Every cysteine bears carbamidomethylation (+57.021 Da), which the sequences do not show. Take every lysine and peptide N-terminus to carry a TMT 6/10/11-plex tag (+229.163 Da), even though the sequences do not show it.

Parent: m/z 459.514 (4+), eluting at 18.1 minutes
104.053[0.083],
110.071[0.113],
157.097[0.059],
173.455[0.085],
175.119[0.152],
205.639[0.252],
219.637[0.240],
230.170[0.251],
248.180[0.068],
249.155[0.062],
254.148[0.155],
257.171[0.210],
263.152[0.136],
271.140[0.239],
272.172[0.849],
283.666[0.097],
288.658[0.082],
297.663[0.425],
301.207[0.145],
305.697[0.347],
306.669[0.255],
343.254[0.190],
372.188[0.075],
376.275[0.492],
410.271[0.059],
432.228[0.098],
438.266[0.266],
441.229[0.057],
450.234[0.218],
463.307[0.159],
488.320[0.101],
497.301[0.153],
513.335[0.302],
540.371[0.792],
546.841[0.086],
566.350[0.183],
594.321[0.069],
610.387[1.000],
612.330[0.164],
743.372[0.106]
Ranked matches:
1) AHSSMVGVNLPHK	99%
Monoisotopic mass: 1834.0289 Da
Intensity explained: 64%
Bond coverage: 10 of 12
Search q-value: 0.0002
Protein match: Phosphoglycerate kinase 2 (PGK2, P07205)
Protein's organism: Homo sapiens
Neutral mass: 1834.027 Da
Order not shown by the fragments: V8-L10
Interpreted peaks:
104.053[0.083] <Imm-M>,
110.071[0.113] <Imm-H>,
157.097[0.059] <internal-VG>,
173.455[0.085] <unassigned>,
175.119[0.152] <unassigned>,
205.639[0.252] <unassigned>,
219.637[0.240] <b2++>,
230.170[0.251] <tag ion>,
248.180[0.068] <unassigned>,
249.155[0.062] <unassigned>,
254.148[0.155] <b3-H2O++>,
257.171[0.210] <y2++>,
263.152[0.136] <b3++>,
271.140[0.239] <internal-GVN>,
272.172[0.849] <unassigned>,
283.666[0.097] <unassigned>,
288.658[0.082] <unassigned>,
297.663[0.425] <b4-H2O++>,
301.207[0.145] <b1+>,
305.697[0.347] <y3++>,
306.669[0.255] <b4++>,
343.254[0.190] <unassigned>,
372.188[0.075] <b5++>,
376.275[0.492] <y1+>,
410.271[0.059] <a2+>,
432.228[0.098] <unassigned>,
438.266[0.266] <b2+>,
441.229[0.057] <b7-H2O++>,
450.234[0.218] <b7++>,
463.307[0.159] <unassigned>,
488.320[0.101] <unassigned>,
497.301[0.153] <y7++>,
513.335[0.302] <y2+>,
540.371[0.792] <unassigned>,
546.841[0.086] <y8++>,
566.350[0.183] <unassigned>,
594.321[0.069] <b4-H2O+>,
610.387[1.000] <y3+>,
612.330[0.164] <b4+>,
743.372[0.106] <b5+>

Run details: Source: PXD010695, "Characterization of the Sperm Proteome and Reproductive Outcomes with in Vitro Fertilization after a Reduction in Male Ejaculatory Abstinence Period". Origin (species): Homo sapiens. Recorded for this sample: material: sperm from semen; clinical group: normal. Enzyme: trypsin. The instrument was Orbitrap Fusion, and the fragmentation method was HCD.